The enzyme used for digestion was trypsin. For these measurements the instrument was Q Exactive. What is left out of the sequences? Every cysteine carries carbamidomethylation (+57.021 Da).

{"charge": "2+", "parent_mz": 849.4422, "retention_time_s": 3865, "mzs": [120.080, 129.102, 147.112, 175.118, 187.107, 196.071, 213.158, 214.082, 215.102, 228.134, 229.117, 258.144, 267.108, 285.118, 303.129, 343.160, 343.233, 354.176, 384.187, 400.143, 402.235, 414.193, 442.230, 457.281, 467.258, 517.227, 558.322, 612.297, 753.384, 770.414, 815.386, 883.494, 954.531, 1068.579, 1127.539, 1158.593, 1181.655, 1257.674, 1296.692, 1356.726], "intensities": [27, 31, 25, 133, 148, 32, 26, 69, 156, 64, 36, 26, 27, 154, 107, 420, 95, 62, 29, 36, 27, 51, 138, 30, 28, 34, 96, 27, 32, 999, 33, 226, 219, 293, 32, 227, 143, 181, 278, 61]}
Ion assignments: 175.118 y1 +R, 770.414 y7, 883.494 y8 +I, 954.531 y9 +A, 1068.579 y10 +N, 1181.655 y11 +L, 1296.692 y12 +D, 303.129 b4, 517.227 b6 +VD, 815.386 b9 +LNA, 753.384 y7-NH3, 214.082 b3-H2O, 285.118 b4-H2O, 384.187 b5-H2O, 612.297 b7-H2O, 228.134 internal LN, 229.117 internal DL, 258.144 internal SAV, 354.176 internal PANA, 467.258 internal PANAI
Rank 1: GSSAVDLNAIPANAIER
Posterior probability: 99%
Alternative assignments: none
Elemental formula: C71H120N22O26; Mass error: -2.7 ppm; Matched intensity: 62%; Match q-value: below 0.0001; Measured neutral mass: 1696.870 Da
Likely also present: DVQVVGDDLTVTNPVK (2+, m/z 849.95): 147.112 y1, 215.102 b2, 343.160 b3, 343.233 y3, 442.230 b4, 558.322 y5, 1158.593 y11, 1257.674 y12, 1356.726 y13